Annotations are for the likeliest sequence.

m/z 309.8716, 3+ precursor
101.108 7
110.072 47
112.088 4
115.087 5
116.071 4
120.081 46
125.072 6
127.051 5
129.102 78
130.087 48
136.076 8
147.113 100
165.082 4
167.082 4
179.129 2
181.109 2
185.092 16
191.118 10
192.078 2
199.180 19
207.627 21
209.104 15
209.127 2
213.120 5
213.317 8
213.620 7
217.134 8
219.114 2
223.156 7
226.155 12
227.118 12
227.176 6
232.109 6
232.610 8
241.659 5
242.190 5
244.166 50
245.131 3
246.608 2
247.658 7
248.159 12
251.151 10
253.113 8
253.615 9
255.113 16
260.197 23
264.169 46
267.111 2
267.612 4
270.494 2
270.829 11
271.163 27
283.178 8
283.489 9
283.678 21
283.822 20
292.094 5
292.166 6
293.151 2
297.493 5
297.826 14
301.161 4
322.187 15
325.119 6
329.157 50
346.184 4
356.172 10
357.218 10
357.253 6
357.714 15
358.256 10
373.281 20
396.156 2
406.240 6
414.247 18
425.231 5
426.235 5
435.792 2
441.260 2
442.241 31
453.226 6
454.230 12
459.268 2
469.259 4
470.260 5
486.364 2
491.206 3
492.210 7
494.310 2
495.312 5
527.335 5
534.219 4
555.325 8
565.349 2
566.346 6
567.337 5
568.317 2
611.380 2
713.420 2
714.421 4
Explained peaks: 147.113 -> y1 | 260.197 -> y2 | 373.281 -> y3 | 486.364 -> y4 | 435.792 -> y7++ | 329.157 -> b3 | 165.082 -> b3++ | 442.241 -> b4 | 555.325 -> b5 | 129.102 -> y1-H2O | 130.087 -> y1-NH3 | 301.161 -> a3 | 414.247 -> a4 | 101.108 -> Imm-K | 112.088 -> Imm-R-NH3
Best match: GDRIILLK
Match probability: 99%
Modifications: none; Precursor error: +1.8 ppm; Explained intensity: 34%; Measured neutral mass: 926.593 Da; Order taken from the database: D2-R3

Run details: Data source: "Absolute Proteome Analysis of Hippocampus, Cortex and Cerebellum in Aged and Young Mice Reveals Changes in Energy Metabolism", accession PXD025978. The sample analysed here came from Mus musculus. Enzyme used for proteolysis: trypsin. Note that the data were acquired on Q Exactive HF with HCD fragmentation.